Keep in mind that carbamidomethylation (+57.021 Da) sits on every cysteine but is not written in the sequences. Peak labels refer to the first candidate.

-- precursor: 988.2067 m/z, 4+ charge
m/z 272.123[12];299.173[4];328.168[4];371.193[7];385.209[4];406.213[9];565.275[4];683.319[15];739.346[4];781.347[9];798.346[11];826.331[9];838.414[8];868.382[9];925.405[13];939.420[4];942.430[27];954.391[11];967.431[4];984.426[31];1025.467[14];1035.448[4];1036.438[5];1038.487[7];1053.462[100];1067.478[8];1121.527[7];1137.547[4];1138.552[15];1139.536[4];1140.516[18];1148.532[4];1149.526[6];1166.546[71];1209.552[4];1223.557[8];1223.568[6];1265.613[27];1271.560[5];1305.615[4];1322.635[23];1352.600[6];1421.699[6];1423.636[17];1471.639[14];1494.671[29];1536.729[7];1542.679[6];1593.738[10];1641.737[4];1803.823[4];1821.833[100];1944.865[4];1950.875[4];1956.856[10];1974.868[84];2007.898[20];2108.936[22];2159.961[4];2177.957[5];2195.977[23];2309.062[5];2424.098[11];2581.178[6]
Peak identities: no ion series assigned
Rank 1: no confident match

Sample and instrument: The origin of the sample is Mus musculus. The study identifies proteins that interact with PDCD5 in mouse testis. PDCD5 was immunoprecipitated from wild type mouse testis and the co-purified proteins were identified by LC-MS/MS. Sample conditions: material: testis; genotype: wild type; extract: PDCD5 immunoprecipitate. Proteolysis was carried out with trypsin. The spectra were recorded on Q Exactive Plus. Charge deconvolution was applied to those fragments whose charge was readable.